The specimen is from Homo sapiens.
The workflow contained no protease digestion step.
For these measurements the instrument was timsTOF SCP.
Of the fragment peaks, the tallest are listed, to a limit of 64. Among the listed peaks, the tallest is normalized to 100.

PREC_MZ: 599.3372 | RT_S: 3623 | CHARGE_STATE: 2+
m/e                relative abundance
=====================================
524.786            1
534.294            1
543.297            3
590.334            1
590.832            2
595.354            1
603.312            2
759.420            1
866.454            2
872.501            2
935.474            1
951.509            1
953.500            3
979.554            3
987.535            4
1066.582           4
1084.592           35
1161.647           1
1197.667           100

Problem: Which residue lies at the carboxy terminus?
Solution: Leucine or isoleucine (L/I)

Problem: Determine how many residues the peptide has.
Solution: The peptide has 10 residues.

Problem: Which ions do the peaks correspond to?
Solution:
| m/z | ion |
|---|---|
| 603.31 | y5 |
| 759.42 | y6 +R |
| 872.50 | y7 +L |
| 987.54 | y8 +D |
| 1084.59 | y9 +P |
| 595.35 | b5 |
| 979.55 | b8 +PWT |
| 1066.58 | b9 +S |
| 534.29 | y9-NH3 2+ |
| 524.79 | b9-H2O 2+ |
| 590.33 | precursor-H2O 2+ |
| 590.83 | precursor-NH3 2+ |
| 1197.67 | precursor |

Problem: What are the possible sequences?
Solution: LPDLRPWTSL
P(correct): 0.99

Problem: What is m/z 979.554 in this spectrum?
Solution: At m/z 979.554: b8, corresponding to the first 8 residues (LPDLRPWT), charge 1+.